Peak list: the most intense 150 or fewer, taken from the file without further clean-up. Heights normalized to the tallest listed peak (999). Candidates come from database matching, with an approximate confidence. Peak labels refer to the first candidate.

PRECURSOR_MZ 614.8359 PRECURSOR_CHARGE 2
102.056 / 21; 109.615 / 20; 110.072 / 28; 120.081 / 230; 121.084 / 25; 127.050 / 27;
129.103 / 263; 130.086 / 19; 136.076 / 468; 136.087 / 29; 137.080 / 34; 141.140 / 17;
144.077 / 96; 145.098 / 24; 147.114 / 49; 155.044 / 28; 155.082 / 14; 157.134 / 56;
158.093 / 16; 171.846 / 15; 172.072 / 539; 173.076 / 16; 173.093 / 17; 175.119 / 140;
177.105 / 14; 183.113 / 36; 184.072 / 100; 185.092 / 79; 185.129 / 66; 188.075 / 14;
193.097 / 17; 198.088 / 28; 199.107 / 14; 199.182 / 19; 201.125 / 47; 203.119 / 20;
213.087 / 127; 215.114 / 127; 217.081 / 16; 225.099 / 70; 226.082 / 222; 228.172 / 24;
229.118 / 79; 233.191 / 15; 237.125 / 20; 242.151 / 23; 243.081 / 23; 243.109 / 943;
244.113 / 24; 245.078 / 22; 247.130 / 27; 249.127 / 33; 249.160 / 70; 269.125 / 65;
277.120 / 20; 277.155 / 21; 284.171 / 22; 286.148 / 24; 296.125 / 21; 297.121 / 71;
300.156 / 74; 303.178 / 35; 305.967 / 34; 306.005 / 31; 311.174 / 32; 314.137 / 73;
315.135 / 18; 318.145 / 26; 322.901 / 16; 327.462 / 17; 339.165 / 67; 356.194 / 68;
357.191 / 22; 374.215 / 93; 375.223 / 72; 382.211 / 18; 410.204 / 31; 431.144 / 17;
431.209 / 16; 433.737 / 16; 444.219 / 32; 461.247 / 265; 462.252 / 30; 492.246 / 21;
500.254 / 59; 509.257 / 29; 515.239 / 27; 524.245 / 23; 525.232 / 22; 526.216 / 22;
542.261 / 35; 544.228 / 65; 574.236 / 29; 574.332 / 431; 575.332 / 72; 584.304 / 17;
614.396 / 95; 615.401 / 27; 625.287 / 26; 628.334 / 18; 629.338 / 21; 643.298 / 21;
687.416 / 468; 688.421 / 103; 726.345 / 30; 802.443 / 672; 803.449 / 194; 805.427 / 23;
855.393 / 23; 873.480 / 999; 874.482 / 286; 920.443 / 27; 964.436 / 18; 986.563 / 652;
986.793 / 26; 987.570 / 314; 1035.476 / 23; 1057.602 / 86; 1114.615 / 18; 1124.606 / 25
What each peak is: 175.119 (y1 +R); 303.178 (y3 +GA); 374.215 (y4 +A); 461.247 (y5 +S); 574.332 (y6 +I); 687.416 (y7 +I); 802.443 (y8 +D); 873.480 (y9 +A); 986.563 (y10 +L); 1057.602 (y11 +A); 1114.615 (y12 +G); 172.072 (b2 +NG); 243.109 (b3 +A); 356.194 (b4 +L); 542.261 (b6 +AD); 158.093 (y1-NH3); 286.148 (y3-NH3); 357.191 (y4-NH3); 444.219 (y5-NH3); 155.044 (b2-NH3); 225.099 (b3-H2O); 226.082 (b3-NH3); 339.165 (b4-NH3); 410.204 (b5-NH3); 524.245 (b6-H2O); 525.232 (b6-NH3); 144.077 (a2); 215.114 (a3); 157.134 (internal AL-CO); 183.113 (internal IS-H2O); 185.129 (internal AL); 201.125 (internal IS); 229.118 (internal DI); 242.151 (internal GAL); 300.156 (internal LAD); 173.076 (b2 isotope); 244.113 (b3 isotope); 462.252 (y5 isotope); 575.332 (y6 isotope); 688.421 (y7 isotope); 803.449 (y8 isotope); 874.482 (y9 isotope); 987.570 (y10 isotope)
ID: NGALADIISAGAR [high]
Modifications: none
Chemical formula: C51H89N17O18
Backbone bonds with an ion: 11 of 12
Precursor neutral mass: 1227.657 Da
Order not fixed by the main ion series: G11-A12

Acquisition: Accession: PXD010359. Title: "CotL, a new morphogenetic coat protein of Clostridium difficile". The material is from Clostridioides difficile 630. Enzyme: trypsin. Tandem mass spectra were obtained on Q Exactive HF by means of HCD fragmentation.